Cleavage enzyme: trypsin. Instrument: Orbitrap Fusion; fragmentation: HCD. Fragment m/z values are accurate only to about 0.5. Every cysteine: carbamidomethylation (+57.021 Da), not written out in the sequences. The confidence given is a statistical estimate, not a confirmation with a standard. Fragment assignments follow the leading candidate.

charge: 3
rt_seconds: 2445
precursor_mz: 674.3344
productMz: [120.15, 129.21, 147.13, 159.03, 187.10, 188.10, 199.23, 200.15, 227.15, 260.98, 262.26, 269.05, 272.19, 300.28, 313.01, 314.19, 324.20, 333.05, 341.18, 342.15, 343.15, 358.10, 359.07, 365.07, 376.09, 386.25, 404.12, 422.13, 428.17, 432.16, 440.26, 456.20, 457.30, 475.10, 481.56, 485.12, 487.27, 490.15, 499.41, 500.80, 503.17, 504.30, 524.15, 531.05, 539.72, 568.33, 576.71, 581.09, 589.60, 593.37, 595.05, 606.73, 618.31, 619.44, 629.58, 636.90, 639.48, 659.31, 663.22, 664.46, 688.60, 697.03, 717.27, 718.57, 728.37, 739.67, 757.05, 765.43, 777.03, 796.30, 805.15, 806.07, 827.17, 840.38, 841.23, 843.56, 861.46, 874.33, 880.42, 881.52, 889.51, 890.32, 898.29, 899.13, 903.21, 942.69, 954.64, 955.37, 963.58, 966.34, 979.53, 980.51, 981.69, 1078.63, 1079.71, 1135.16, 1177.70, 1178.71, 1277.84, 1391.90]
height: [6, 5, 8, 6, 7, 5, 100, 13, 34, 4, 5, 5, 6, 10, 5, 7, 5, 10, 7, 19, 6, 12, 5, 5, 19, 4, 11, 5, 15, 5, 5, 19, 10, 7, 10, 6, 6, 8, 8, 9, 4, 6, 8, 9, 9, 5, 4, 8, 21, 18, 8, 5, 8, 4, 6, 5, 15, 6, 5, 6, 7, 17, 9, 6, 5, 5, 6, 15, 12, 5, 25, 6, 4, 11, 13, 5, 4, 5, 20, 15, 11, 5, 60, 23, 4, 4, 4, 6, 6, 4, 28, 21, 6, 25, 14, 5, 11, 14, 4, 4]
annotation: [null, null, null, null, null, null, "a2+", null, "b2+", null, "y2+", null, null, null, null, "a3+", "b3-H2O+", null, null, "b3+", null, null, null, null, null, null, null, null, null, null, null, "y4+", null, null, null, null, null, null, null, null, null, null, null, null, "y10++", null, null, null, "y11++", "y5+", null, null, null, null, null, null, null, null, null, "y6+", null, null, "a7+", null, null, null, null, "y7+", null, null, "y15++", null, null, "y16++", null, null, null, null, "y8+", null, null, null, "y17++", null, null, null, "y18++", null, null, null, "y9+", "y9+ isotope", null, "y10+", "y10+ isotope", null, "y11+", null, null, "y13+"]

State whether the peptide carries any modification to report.
Modifications to report: none.

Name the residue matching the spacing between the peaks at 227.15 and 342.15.
gap=115.00; residue=aspartate (D); residue mass=115.03

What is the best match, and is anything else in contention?
LIDAGCDVVVVDTAHGHSR [0.99]

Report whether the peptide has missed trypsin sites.
No.

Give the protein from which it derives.
Inosine-5'-monophosphate dehydrogenase (guaB, A0A1S1P243), residues 245 to 263.